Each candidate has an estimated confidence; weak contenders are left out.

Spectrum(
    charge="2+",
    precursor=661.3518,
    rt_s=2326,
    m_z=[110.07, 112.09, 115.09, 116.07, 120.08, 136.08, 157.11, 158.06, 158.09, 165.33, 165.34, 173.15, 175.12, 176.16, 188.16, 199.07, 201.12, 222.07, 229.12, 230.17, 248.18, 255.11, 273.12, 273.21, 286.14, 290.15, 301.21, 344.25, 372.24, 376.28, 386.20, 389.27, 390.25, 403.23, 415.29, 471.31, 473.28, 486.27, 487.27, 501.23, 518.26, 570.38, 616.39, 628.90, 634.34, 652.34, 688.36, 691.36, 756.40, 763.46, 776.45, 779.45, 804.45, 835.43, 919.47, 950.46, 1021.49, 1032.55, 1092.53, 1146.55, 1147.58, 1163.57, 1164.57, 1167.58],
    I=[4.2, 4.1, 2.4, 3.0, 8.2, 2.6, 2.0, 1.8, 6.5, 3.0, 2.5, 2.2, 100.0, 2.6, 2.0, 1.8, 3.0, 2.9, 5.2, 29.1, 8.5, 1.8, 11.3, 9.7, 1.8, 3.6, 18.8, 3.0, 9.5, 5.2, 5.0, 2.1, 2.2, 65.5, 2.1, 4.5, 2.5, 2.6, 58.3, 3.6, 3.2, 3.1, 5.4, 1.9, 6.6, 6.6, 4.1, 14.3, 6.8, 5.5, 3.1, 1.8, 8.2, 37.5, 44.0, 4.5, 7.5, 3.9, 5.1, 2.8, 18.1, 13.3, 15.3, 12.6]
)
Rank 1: (tmt)-AADFGLDLDR 99%
PTMs: a TMT 6/10/11-plex tag on the N-terminus | Molecular formula: C55[13C]4H93N14[15N]O19 | Cleavages seen: 9 of 9 | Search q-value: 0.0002 | Observed mass: 1320.689 Da | Order not fixed by the main ion series: none
Assignments: 112.09 imm. R-NH3 | 120.08 imm. F | 157.11 y1-H2O | 158.09 y1-NH3 | 175.12 y1 | 201.12 int. LD-CO | 229.12 int. LD | 230.17 tag ion | 273.12 y2-NH3 | 273.21 a1 | 286.14 int. GLD | 290.15 y2 | 301.21 b1 | 344.25 a2 | 372.24 b2 | 386.20 y3-NH3 | 403.23 y3 | 487.27 b3 | 501.23 y4-NH3 | 518.26 y4 | 634.34 b4 | 652.34 parent-H2O²⁺ | 688.36 y6 | 691.36 b5 | 776.45 a6 | 804.45 b6 | 835.43 y7 | 919.47 b7 | 950.46 y8 | 1021.49 y9 | 1032.55 b8 | 1147.58 b9

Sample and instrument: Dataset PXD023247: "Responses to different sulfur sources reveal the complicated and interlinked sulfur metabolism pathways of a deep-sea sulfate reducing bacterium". Organism of origin: Oceanidesulfovibrio marinus. A sulfate-reducing bacterium isolated from deep-sea cold seep sediment was grown in sulfate-reducing medium with different added sulfur sources (sulfate, thiosulfate, sulfite, sulfide) or incubated in situ at a cold seep versus the laboratory, and its proteome was compared by TMT-labelled quantitative proteomics. The runs are high-pH reverse-phase fractions of a pooled TMT-labelled peptide mixture. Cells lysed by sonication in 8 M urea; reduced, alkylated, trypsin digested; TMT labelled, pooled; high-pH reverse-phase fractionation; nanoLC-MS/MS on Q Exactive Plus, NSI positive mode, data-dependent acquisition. Sample details: run type: fraction series; strain: CS1; material: cells. The digest was prepared with trypsin. Instrument: Q Exactive Plus (fragmentation by HCD).